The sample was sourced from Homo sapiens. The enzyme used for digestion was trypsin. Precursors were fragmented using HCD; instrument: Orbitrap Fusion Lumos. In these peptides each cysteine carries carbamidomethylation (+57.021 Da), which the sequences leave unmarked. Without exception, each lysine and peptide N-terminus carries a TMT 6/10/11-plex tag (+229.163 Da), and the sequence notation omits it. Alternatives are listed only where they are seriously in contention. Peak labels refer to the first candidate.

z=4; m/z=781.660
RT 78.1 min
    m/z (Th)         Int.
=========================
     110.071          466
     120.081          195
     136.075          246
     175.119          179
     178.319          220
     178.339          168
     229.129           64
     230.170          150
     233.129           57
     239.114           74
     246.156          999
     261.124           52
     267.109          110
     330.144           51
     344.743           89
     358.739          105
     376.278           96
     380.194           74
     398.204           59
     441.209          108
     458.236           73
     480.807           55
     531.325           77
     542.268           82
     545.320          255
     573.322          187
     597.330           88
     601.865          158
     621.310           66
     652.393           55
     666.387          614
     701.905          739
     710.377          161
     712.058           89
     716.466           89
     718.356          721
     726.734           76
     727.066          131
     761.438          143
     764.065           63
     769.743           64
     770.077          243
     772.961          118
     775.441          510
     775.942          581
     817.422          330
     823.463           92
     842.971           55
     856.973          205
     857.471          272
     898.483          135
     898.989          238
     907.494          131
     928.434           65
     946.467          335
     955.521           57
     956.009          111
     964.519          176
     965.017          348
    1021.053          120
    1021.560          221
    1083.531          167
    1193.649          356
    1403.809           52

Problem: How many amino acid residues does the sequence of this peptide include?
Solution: Residue count: 22.

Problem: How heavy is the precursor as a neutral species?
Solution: The expression (m/z − 1.00728) × 4 evaluates to 3122.611 Da.

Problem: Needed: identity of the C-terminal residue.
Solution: R (arginine).

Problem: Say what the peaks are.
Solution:
ion	m/z
y1	175.119
y2	246.156
y4	458.236
y5	621.310
y6	718.356
y7	817.422
y8	946.467
y9	1083.531
y9(2+)	542.268
b2	716.466
b2(2+)	358.739
b4(2+)	480.807
b5(2+)	545.320
b6(2+)	601.865
b7(2+)	666.387
b8(2+)	701.905
b9(2+)	775.441
b10(2+)	856.973
b11(2+)	907.494
b12(2+)	964.519
b13(2+)	1021.053
b14(3+)	726.734
b15(3+)	769.743
y2-17	229.129
y4-17	441.209
b11-18(2+)	898.483
b11-17(2+)	898.989
b12-18(2+)	955.521
b12-17(2+)	956.009
internal-PY-28	233.129
internal-HE-28	239.114
internal-PY	261.124
internal-HE	267.109
internal-LHE	380.194
imm H	110.071
imm F	120.081
imm Y	136.075
cleaved tag	230.170
b14(3+) iso1	727.066
b9(2+) iso1	775.942
b10(2+) iso1	857.471
b12(2+) iso1	965.017
b13(2+) iso1	1021.560

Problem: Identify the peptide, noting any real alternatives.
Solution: KEPFELEAFYTNLHEVPYPDAR - near certain

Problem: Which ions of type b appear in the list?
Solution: b2, b4, b5, b6, b7, b8, b9, b10, b11, b12, b13, b14 and b15.

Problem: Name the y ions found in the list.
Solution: y1, y2, y4, y5, y6, y7, y8 and y9.